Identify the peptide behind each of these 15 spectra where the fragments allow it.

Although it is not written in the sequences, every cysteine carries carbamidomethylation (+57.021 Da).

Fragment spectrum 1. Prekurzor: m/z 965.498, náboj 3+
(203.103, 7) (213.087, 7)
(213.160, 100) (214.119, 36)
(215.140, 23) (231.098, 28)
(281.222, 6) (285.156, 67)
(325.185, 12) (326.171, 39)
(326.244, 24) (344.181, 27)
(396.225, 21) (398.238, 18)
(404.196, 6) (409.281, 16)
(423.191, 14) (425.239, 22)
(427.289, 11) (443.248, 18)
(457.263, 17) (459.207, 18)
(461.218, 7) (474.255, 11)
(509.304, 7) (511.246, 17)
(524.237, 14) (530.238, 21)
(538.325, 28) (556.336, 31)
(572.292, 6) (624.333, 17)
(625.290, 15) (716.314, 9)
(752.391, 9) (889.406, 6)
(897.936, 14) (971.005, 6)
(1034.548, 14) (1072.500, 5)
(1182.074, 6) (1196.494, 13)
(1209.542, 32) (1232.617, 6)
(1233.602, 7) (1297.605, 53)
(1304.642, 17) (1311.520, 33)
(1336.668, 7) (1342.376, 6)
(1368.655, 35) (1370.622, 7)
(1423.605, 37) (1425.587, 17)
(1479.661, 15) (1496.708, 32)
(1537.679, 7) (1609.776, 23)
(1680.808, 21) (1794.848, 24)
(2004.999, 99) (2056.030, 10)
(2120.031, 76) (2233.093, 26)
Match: no peptide assigned

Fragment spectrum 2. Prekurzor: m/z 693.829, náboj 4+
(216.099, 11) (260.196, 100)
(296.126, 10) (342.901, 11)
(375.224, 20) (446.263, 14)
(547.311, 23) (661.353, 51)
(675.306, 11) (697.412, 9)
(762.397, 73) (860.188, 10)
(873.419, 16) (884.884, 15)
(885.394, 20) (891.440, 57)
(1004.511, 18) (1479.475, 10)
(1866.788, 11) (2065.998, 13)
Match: unidentified

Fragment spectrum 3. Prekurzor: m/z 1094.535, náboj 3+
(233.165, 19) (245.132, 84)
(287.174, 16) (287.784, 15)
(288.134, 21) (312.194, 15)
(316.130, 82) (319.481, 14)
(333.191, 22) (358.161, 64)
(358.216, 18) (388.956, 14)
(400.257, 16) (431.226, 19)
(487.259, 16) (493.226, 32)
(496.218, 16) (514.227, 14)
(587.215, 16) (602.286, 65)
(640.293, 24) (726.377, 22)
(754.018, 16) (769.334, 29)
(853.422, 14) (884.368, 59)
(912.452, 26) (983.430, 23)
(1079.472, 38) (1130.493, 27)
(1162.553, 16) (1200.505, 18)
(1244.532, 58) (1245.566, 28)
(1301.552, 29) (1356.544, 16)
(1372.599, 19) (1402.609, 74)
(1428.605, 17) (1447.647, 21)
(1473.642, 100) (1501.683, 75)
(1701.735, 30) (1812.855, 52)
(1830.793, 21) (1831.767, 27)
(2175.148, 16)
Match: no confident match

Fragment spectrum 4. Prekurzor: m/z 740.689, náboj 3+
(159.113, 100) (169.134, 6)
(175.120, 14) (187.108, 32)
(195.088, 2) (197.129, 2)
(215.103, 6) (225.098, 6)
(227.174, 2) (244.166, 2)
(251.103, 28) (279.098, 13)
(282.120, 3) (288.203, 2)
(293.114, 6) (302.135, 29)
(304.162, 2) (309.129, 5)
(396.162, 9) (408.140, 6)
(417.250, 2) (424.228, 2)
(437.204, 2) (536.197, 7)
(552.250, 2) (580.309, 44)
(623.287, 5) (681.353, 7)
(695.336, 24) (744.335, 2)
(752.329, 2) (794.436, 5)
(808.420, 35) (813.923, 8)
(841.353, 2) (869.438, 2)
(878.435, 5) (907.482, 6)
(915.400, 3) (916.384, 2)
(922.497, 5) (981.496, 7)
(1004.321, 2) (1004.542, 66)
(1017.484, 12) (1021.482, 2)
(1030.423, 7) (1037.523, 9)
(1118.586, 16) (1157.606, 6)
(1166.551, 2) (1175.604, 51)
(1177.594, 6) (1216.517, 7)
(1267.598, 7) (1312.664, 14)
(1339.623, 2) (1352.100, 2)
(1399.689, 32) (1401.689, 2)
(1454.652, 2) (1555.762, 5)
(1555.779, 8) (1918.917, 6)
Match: unknown

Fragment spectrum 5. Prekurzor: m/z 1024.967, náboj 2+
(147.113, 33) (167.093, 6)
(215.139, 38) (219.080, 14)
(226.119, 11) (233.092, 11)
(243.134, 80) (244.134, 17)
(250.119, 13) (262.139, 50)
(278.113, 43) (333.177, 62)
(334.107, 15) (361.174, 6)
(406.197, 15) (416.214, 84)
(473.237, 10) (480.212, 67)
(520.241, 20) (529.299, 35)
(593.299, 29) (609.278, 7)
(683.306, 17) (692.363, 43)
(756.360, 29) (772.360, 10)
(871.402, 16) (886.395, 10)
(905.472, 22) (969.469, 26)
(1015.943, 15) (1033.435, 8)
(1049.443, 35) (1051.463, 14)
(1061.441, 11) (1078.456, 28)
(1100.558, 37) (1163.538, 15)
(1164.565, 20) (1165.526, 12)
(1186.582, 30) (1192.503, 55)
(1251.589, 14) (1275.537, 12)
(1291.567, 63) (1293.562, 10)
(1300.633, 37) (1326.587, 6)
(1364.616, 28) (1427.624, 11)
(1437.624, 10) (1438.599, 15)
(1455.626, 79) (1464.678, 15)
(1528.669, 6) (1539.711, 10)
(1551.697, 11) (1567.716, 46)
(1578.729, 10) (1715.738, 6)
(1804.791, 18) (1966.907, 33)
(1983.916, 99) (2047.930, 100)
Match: not identified

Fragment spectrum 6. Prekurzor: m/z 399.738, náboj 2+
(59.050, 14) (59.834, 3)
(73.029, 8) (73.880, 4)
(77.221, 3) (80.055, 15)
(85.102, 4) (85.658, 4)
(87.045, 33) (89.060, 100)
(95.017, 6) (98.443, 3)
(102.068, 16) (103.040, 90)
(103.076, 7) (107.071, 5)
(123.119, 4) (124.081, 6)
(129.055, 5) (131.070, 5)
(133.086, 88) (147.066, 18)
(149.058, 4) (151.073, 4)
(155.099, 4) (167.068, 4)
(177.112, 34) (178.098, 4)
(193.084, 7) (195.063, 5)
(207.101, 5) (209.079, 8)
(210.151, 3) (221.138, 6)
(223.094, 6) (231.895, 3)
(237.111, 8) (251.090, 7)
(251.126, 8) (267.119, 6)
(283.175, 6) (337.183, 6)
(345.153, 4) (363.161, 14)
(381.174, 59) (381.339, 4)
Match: no peptide assigned

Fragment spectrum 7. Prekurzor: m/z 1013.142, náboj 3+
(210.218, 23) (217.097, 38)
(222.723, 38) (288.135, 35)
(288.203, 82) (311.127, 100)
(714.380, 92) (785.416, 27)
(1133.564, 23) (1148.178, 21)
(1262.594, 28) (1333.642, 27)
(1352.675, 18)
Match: unknown

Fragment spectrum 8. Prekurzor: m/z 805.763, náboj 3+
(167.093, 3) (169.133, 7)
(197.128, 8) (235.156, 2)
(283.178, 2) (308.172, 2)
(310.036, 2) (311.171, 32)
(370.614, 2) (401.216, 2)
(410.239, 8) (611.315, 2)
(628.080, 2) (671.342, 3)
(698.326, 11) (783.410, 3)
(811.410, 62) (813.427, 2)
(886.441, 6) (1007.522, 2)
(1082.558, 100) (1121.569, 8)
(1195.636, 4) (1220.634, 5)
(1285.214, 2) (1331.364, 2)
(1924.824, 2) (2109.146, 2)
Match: no reliable match

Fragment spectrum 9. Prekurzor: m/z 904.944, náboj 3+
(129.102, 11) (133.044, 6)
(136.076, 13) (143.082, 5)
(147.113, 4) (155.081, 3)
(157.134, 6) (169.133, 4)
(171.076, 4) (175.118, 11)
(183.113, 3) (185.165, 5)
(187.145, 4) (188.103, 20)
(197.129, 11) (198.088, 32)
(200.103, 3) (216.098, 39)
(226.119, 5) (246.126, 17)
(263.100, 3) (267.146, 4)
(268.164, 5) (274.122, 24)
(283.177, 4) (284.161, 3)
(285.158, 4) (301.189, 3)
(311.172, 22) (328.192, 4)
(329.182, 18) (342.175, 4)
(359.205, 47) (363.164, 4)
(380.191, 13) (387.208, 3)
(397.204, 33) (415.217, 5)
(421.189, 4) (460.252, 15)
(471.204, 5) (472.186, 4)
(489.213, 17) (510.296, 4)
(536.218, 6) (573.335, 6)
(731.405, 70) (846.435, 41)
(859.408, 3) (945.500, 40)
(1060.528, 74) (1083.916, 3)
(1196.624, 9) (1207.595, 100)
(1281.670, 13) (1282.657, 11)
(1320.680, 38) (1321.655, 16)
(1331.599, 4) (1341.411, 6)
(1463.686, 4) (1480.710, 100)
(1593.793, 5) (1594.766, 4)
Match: not identified

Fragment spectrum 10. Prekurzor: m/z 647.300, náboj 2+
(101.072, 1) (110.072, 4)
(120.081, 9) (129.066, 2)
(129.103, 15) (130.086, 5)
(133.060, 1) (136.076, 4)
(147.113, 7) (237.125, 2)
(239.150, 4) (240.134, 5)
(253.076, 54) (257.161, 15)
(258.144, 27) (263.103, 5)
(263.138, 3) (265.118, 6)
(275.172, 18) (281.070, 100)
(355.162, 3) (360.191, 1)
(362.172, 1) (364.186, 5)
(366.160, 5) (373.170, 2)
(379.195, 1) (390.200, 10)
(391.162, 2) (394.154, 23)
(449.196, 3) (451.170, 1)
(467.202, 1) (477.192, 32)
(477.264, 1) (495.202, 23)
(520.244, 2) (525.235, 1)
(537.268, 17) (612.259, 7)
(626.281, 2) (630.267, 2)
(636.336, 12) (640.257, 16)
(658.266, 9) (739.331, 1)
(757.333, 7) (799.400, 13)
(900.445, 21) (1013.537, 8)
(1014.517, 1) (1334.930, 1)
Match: unassigned

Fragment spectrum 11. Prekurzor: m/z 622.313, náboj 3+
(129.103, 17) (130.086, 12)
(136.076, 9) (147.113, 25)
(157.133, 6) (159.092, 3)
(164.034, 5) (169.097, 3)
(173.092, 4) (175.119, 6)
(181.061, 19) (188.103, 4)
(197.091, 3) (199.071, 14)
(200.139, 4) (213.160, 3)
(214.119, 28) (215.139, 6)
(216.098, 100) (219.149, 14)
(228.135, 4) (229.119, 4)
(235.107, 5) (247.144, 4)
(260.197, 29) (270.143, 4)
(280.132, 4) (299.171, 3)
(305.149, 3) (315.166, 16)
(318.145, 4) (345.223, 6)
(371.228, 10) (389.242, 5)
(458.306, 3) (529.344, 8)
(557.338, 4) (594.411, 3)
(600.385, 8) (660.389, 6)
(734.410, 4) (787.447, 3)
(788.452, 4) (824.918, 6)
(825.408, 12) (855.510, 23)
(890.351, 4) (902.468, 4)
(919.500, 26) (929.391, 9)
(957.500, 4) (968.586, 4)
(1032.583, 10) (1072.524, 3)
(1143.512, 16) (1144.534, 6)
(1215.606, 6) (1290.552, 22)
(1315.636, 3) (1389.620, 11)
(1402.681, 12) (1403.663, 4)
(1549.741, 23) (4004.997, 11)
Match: none found

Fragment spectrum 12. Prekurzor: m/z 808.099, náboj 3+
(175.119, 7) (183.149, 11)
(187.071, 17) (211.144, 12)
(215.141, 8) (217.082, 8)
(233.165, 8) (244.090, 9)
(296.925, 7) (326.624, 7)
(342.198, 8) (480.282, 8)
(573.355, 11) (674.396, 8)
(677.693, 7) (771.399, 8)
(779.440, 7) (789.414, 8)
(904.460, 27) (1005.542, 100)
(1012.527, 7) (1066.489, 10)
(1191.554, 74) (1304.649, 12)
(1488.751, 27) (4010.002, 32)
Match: not identified

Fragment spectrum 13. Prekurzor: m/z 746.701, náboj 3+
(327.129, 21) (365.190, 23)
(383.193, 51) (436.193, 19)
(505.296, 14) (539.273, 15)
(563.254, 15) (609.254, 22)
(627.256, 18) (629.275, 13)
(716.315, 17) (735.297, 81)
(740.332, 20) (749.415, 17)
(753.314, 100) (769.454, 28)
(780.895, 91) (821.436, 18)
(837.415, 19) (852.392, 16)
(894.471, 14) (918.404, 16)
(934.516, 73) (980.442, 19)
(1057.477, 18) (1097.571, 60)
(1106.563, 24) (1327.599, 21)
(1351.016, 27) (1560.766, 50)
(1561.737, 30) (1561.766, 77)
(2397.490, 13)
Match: none found

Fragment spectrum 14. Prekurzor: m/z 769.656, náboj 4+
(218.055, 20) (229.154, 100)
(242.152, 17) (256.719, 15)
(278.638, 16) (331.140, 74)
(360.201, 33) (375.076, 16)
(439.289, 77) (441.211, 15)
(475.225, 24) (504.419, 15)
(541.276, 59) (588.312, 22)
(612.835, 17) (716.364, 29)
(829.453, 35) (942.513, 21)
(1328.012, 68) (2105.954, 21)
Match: QLDFARSAIEVLAETM(+15.99)AVLREQGLENR, 60%
Peak identities:
(218.055, 20)[?] (229.154, 100)[?]
(242.152, 17)[b2] (256.719, 15)[?]
(278.638, 16)[?] (331.140, 74)[?]
(360.201, 33)[?] (375.076, 16)[?]
(439.289, 77)[?] (441.211, 15)[?]
(475.225, 24)[?] (504.419, 15)[?]
(541.276, 59)[?] (588.312, 22)[y5]
(612.835, 17)[?] (716.364, 29)[y6]
(829.453, 35)[?] (942.513, 21)[?]
(1328.012, 68)[?] (2105.954, 21)[?]

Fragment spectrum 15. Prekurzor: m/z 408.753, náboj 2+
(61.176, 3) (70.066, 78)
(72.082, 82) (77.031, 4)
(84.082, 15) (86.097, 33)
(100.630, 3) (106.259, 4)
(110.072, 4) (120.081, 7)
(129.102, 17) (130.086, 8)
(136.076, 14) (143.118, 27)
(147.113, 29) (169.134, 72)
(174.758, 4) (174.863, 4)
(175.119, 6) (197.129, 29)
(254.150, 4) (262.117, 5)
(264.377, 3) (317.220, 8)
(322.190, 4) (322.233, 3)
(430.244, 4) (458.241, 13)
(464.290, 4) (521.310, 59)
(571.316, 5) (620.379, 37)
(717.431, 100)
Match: unidentified

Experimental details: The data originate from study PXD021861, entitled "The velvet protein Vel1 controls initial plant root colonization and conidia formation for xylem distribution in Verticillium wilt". Sample from Verticillium dahliae JR2. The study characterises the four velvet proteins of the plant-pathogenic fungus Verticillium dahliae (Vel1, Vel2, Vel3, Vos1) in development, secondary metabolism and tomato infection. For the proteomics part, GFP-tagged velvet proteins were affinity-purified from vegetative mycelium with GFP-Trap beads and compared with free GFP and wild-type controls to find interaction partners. Proteins were proteolysed with trypsin. What were the spectra measured on? Q Exactive HF. The software merged each recognised isotope cluster into one peak at charge 1.